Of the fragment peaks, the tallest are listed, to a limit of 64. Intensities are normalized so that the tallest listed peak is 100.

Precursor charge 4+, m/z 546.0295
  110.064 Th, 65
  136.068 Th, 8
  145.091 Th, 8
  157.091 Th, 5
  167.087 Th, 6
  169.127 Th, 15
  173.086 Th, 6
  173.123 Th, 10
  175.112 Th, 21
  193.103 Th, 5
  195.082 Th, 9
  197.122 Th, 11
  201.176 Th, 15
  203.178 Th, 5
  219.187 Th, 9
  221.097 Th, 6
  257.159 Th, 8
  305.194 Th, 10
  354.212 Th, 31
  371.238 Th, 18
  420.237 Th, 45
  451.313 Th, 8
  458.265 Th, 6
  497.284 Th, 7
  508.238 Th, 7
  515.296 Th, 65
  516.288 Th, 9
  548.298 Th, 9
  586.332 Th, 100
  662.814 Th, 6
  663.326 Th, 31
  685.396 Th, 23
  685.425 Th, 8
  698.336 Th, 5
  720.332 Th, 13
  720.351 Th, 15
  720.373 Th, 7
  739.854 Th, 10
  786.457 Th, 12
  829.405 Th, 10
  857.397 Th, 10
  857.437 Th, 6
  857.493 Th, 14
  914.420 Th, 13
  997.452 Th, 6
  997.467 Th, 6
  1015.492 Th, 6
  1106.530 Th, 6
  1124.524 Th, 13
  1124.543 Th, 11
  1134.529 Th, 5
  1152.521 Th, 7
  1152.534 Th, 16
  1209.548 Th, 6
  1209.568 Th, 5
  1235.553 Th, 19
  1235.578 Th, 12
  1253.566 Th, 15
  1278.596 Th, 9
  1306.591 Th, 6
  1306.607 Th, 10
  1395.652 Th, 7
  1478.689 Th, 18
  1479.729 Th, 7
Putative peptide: [iTRAQ8plex]-DQDGHGTHTAATVAGSPVR [near certain, 99%]
Elemental formula: C83[13C]7H145N30[15N]O32
Monoisotopic mass: 2180.0877 Da
Bonds covered: 16 of 18
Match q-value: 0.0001
Labelled peaks: y(2)-NH3 257.159 | y(3)-NH3 354.212 | y(3) 371.238 | b(1) 420.237 | y(4) 458.265 | y(5)-H2O 497.284 | b(7)^2 508.238 | y(5) 515.296 | b(2) 548.298 | y(6) 586.332 | b(10)^2 662.814 | b(3) 663.326 | y(7) 685.396 | b(11)^2 698.336 | b(4) 720.351 | b(12)-H2O^2 739.854 | y(8) 786.457 | a(5) 829.405 | b(5) 857.397 | y(9) 857.493 | b(6) 914.420 | b(7)-H2O 997.467 | b(7) 1015.492 | a(8) 1124.543 | b(8)-H2O 1134.529 | b(8) 1152.534 | b(9)-H2O 1235.578 | b(9) 1253.566 | b(10)-H2O 1306.607 | b(11) 1395.652 | b(12)-H2O 1478.689

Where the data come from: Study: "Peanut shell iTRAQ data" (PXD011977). The material is from Arachis hypogaea. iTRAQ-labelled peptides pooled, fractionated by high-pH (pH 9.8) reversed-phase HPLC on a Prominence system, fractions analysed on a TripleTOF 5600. Conditions of this sample: run type: fraction series; material: shell; extract: high-pH reversed-phase peptide fraction; itraq channels: mixed treatment conditions. Digestion protease: trypsin. MS instrument: TripleTOF 5600.